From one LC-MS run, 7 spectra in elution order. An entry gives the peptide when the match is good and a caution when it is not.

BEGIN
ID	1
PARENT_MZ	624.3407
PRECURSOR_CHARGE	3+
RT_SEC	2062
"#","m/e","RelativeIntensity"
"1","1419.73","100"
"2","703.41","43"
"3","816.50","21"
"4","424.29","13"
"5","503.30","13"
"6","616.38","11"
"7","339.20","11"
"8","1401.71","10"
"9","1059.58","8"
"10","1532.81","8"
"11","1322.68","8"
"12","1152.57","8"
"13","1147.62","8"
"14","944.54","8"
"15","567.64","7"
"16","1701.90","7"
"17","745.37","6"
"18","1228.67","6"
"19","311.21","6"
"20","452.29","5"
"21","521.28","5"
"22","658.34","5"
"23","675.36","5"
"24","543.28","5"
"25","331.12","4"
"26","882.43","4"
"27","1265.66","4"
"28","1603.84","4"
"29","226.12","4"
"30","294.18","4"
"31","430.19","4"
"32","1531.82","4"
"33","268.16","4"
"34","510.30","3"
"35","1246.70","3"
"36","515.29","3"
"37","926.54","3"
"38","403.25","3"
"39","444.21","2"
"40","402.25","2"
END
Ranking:
1. LGPALPGLGNVHSHAFQR	99%
Molecular formula: C84H131N27O22; Theoretical neutral mass: 1869.9962 Da; Precursor mass error: +2.2 ppm; Organism: Caulobacter vibrioides; Residues whose order the peaks leave open: L1-G2, G9-V11, A15-R18
Ions assigned:
  226.12 GPA internal
  268.16 b3
  311.21 a4
  339.20 b4
  424.29 a5
  452.29 b5
  521.28 y4
  567.64 y16 3+
  658.34 y5
  745.37 y6
  882.43 y7
  1152.57 y10
  1265.66 y11
  1322.68 y12
  1401.71 y13-H2O
  1419.73 y13
  1532.81 y14
  1603.84 y15
Apparently also in the isolation window: VSDQLSLTGGLR, 2+, precursor 623.34. Ions: y4 402.25, b4 430.19, y5 503.30, b5 543.28, y6 616.38, y7 703.41, y8 816.50, y10 1059.58

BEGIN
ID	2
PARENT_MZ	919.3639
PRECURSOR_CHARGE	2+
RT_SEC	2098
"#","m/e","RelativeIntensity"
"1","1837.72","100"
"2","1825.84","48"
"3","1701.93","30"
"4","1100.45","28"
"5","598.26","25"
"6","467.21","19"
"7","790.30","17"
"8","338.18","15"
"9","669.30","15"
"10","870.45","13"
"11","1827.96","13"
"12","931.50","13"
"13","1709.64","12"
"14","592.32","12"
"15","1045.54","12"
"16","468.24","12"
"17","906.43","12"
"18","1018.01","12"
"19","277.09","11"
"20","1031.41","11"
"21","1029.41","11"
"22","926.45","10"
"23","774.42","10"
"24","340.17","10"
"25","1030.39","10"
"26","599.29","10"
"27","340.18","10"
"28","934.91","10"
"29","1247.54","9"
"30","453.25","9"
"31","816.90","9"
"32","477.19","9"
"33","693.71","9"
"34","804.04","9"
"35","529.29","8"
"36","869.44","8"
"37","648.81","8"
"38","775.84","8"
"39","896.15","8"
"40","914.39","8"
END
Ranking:
1. GAAM[Oxidation]EDFADNMAMEYR	99%
Molecular formula: C75H112N20O28S3; Theoretical neutral mass: 1836.7117 Da; Precursor mass error: +0.8 ppm; Organism: Caulobacter vibrioides; Residues whose order the peaks leave open: G1-A2, A3-D6, N10-M11, M13-E14, Y15-R16
Ions assigned:
  338.18 y2
  598.26 y4
  669.30 y5
  914.39 y7
  1029.41 y8
  1100.45 y9
  1247.54 y10
  1709.64 y14
  1837.72 p

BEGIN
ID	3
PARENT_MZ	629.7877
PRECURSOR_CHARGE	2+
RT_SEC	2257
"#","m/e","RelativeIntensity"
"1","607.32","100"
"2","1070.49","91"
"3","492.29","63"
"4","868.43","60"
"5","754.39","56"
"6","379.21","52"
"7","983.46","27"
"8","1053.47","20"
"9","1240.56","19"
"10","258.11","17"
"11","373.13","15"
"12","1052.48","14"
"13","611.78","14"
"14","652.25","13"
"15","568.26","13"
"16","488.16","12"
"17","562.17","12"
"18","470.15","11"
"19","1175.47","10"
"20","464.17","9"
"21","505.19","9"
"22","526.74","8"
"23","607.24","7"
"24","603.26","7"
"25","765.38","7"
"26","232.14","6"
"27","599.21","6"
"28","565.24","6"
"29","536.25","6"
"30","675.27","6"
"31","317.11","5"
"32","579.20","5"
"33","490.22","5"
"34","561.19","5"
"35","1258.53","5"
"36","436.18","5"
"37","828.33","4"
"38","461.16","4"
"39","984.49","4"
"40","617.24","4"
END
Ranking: unknown

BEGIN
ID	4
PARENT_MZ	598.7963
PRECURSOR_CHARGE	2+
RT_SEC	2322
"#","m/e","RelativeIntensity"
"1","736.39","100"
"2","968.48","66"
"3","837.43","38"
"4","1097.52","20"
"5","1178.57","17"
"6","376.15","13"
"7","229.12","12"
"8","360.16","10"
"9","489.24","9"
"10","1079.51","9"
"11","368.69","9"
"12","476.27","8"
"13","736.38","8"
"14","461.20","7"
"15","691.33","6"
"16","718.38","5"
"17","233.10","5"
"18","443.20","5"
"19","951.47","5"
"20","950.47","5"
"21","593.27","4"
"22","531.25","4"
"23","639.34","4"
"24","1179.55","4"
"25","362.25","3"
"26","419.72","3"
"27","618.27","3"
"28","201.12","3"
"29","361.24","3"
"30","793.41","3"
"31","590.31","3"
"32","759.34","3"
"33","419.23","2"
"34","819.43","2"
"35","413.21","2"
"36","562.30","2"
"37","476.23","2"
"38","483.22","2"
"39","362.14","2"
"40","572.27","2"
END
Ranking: unidentified

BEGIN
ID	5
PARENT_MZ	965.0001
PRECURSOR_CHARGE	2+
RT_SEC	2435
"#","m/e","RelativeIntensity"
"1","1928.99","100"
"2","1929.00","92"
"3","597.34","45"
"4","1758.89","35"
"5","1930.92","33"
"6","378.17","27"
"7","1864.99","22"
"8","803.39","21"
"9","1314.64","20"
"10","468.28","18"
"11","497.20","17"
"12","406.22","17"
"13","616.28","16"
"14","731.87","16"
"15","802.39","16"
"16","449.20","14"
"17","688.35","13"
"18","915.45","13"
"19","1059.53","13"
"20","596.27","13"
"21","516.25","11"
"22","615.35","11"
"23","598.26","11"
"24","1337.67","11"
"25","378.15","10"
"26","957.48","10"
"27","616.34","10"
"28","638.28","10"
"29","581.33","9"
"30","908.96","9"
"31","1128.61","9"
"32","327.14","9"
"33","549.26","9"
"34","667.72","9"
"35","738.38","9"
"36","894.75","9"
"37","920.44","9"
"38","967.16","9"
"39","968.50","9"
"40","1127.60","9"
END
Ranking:
1. GLPISFPGTTGVPAPM[Oxidation]TGGR	90%
Molecular formula: C85H137N23O26S; Theoretical neutral mass: 1927.9826 Da; Precursor mass error: +1.6 ppm; Organism: Caulobacter vibrioides; Residues whose order the peaks leave open: G1-L2, P3-S5, P7-T9, T10-V12, P13-R20
Ions assigned:
  468.28 b5
  597.34 b6-H2O
  615.35 b6
  616.28 y6-H2O
  802.39 y8
  1059.53 y11
  1127.60 b12
  1314.64 y14
  1758.89 y18
  1928.99 p

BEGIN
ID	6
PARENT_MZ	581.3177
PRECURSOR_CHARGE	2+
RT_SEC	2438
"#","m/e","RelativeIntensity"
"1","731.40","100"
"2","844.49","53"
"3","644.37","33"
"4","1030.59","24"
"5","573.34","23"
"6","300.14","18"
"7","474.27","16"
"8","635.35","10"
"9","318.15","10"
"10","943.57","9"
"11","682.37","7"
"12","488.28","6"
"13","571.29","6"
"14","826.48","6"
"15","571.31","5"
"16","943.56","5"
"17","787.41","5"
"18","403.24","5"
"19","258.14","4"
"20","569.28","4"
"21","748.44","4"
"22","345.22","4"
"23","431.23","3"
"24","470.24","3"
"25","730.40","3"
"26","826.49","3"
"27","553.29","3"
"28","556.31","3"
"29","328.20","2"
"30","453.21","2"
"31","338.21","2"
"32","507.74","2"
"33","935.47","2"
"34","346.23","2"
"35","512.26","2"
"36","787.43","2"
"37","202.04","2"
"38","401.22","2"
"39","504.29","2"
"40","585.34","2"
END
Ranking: none found

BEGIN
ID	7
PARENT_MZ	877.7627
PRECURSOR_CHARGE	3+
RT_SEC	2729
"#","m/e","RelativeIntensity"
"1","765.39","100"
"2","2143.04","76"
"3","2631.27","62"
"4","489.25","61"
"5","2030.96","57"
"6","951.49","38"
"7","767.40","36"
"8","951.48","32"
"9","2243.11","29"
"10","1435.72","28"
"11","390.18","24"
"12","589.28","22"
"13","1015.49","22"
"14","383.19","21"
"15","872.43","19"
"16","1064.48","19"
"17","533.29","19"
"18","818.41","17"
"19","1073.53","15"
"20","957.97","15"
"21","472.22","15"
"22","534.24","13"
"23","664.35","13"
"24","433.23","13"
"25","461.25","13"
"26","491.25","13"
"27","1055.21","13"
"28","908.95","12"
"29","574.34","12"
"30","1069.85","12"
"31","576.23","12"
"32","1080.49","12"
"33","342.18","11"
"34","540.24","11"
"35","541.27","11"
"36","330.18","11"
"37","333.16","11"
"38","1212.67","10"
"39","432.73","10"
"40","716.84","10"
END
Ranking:
1. FGGQVLDTMDIENFISVPHTEGPK	90%
Molecular formula: C117H179N29O38S; Theoretical neutral mass: 2630.2687 Da; Precursor mass error: -0.9 ppm; Organism: Caulobacter vibrioides; Residues whose order the peaks leave open: F1-Q4, M9-D10, I11-I15, P18-K24
Ions assigned:
  342.18 GGQV internal
  390.18 b4
  432.73 y8 2+
  472.22 b5-NH3
  489.25 b5
  765.39 y7
  818.41 b8
  951.49 y9
  957.97 y17 2+
  1015.49 y18 2+
  1064.48 b10
  2143.04 y19
  2631.27 p

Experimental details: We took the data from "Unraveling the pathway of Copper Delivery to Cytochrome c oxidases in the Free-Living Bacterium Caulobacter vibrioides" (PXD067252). This one is from Caulobacter vibrioides NA1000. The study examines how Caulobacter vibrioides delivers copper to its aa3-type and cbb3-type cytochrome c oxidases, including the roles of the FixI ATPase, the PccA chaperone, CtaG and the outer membrane receptor TccA. Label-free proteomics compared whole-cell proteomes of wild type and Cu-trafficking or oxidase mutants, and of cells grown aerobically or microaerobically in PYE medium. The sample: strain: NA1000; material: whole cells. Proteolysis was carried out with trypsin. Instrument: timsTOF Pro.